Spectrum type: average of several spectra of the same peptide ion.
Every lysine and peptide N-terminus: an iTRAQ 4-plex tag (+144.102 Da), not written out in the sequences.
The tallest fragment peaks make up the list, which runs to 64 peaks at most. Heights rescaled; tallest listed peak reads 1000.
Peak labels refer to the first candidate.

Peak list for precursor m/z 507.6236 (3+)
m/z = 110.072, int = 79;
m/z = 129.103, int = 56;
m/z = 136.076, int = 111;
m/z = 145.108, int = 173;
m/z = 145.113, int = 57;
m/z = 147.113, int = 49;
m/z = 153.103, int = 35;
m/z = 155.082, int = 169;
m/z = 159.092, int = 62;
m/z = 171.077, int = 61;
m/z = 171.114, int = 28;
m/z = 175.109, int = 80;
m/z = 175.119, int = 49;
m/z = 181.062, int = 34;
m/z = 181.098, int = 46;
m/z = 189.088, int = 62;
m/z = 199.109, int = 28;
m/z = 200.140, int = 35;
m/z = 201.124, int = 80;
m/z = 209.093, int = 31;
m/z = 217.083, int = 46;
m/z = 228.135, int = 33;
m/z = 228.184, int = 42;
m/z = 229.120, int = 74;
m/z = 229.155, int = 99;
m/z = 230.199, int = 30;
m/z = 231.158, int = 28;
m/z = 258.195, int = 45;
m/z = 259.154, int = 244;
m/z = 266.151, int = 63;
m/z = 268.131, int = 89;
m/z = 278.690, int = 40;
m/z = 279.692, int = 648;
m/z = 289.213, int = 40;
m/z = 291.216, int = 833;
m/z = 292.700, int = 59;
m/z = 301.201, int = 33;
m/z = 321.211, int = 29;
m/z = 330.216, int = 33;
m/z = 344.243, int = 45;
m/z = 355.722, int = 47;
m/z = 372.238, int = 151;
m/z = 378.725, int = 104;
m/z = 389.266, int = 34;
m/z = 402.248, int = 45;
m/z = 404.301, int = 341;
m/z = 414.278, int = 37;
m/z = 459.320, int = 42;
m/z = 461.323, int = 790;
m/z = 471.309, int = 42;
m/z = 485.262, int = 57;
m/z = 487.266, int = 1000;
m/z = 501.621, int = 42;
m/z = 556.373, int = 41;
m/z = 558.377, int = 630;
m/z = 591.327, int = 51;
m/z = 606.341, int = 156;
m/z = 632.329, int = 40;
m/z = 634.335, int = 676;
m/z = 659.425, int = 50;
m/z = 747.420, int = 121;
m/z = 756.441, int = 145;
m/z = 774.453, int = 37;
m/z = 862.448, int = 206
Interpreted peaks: 145.108: tag ion, 155.082: int. PG, 171.114: int. GL, 181.098: int. TP-H2O, 189.088: int. DT-CO, 199.109: int. TP, 201.124: int. ID-CO, 217.083: int. DT, 229.120: int. ID, 259.154: b1, 279.692: y4++, 291.216: y1, 321.211: y5-H2O++, 330.216: y5++, 344.243: a2, 372.238: b2, 378.725: y6-H2O++, 404.301: y2, 461.323: y3, 487.266: b3, 501.621: precursor-H2O+++, 558.377: y4, 606.341: a4, 634.335: b4, 659.425: y5, 747.420: b5, 756.441: y6-H2O, 774.453: y6, 862.448: b6
Leading candidate: NIDFIDTPGLK
Conf.: 99%
Next best: none
PTMs: only the fixed ones | Molecular formula: C64[13C]6H113N15[15N]2O20 | Monoisotopic mass: 1519.8490 Da | Stretches of unproven order: none

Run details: Sample: Plasmodium falciparum. Spectra were acquired by HCD fragmentation.